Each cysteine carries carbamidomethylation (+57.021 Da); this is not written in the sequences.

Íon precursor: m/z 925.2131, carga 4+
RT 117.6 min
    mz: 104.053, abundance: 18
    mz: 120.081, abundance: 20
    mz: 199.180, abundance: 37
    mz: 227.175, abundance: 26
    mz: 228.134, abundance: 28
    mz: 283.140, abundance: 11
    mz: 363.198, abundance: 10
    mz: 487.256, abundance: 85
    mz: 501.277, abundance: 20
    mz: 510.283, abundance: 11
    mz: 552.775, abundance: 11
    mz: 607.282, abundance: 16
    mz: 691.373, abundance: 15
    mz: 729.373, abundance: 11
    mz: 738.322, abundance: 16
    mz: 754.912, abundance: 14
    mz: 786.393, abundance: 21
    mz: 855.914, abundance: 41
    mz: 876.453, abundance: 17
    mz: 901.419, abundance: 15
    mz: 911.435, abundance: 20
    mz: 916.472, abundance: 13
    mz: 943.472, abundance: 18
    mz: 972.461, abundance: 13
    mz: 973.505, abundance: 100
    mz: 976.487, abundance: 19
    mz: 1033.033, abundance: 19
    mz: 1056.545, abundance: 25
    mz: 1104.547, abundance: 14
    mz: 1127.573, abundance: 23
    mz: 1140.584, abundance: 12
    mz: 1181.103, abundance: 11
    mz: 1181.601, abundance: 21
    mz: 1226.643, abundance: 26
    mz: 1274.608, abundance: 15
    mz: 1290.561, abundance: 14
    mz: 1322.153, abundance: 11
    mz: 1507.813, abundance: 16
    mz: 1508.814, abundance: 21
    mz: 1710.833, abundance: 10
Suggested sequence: IIETATGADALTFDDVLLQPGHSEVMPGQTNISTR
Probability correct: 90%
PTMs: none; Precursor error: -1.9 ppm; Share of listed intensity explained: 62%; Bonds covered: 10 of 34
Peak labels:
y3 363.198
y6 691.373
y8 876.453
y9 973.505
y9²⁺ 487.256
y10 1104.547
y10²⁺ 552.775
y16 1710.833
y16²⁺ 855.914
y18²⁺ 976.487
y19²⁺ 1033.033
b2 227.175
b10 943.472
y17-NH3²⁺ 911.435
a2 199.180
internal-NI 228.134
internal-QPG 283.140
internal-PGHSEV 607.282
Imm-M 104.053
Imm-F 120.081
Likely also present: NMITGAAQMDGAILVCSAADGPMPQTR (3+), giving y4 501.277, y6 729.373, y7 786.393, y8 901.419, y9 972.461, y12 1290.561

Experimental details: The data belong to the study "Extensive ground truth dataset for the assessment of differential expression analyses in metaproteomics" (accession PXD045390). The protease used was trypsin. Mass spectrometer Orbitrap Exploris 480, fragmentation HCD.